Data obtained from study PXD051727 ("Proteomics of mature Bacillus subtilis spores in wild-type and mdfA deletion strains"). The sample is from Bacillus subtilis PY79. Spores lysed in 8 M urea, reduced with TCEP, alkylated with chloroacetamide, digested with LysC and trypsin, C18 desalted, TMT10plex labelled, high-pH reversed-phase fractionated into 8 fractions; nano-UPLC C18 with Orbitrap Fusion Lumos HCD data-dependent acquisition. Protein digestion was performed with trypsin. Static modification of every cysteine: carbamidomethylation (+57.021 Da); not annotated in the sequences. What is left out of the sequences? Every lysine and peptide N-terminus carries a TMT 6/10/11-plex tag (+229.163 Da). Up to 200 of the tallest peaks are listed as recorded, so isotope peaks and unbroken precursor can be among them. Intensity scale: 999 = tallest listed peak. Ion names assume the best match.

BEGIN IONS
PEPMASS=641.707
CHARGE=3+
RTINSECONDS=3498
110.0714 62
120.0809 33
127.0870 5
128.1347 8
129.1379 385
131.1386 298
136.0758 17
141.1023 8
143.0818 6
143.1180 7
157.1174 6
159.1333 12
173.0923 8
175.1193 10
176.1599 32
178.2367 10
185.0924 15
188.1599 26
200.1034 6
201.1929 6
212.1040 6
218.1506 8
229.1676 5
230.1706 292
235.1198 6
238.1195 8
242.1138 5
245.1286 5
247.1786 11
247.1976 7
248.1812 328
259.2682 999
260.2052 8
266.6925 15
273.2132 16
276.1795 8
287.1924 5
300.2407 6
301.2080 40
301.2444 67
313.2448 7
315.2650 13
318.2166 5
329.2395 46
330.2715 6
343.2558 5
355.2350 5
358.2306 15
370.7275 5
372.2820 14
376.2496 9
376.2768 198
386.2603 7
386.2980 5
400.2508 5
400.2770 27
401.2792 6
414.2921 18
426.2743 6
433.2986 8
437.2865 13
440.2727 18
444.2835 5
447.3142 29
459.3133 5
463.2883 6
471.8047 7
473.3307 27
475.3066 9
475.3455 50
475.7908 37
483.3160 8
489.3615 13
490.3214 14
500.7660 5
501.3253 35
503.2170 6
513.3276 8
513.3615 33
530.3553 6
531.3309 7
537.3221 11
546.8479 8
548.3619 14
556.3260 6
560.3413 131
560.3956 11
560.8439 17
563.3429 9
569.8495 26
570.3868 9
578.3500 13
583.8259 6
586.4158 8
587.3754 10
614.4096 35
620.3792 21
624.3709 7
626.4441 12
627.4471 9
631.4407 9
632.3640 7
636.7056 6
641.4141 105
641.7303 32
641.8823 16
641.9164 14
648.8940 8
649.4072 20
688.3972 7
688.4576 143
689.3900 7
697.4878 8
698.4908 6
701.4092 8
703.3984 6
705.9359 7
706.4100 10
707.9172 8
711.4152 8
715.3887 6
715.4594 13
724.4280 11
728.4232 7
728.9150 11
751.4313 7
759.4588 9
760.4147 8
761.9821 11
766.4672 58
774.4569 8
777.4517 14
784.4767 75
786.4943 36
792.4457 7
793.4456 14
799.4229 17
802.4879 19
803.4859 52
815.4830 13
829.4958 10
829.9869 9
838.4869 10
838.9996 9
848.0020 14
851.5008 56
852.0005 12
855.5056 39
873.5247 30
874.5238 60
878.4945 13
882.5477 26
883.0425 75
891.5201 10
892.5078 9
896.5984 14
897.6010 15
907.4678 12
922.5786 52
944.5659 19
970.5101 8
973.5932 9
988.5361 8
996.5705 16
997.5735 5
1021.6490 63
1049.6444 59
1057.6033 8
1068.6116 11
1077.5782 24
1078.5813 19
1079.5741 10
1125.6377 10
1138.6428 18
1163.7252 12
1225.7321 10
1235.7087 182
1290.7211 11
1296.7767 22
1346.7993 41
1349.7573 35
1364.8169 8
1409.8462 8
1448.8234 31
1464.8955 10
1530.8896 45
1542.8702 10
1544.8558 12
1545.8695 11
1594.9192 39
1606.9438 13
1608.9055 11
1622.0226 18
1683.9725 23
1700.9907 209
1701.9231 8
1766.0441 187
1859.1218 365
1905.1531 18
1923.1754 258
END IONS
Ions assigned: 376.2768 = y1 +K, 489.3615 = y2 +I, 560.3956 = y3 +A, 786.4943 = y5 +PE, 471.8047 = y6++ +R, 624.3709 = y9++ +FGT, 1346.7993 = y10 +V, 724.4280 = y11++ +T, 329.2395 = b1 +V, 463.2883 = y6-NH3++, 1530.8896 = y12-CH4SO, 513.3276 = b3-CH4SO, 759.4588 = b5-CH4SO, 301.2444 = a1, 620.3792 = precursor-CH4SO+++, 120.0809 = F immonium, 230.1706 = tag ion, 128.1347 = tag reporter, 129.1379 = tag reporter, 131.1386 = tag reporter
Putative IDs:
1) VM(ox)TVFGTRPEAIK, probability 0.90
PTMs: oxidation on M2
Monoisotopic mass: 1922.1065 Da
Share of listed intensity explained: 22%
Taxon: Bacillus subtilis
Observed mass: 1922.099 Da
Likely interfering peptide: AVIIAAGAEYKK, charge 3, m/z 641.07; its peaks: 400.2770 = b2, 513.3615 = b3, 626.4441 = b4, 697.4878 = b5, 896.5984 = y3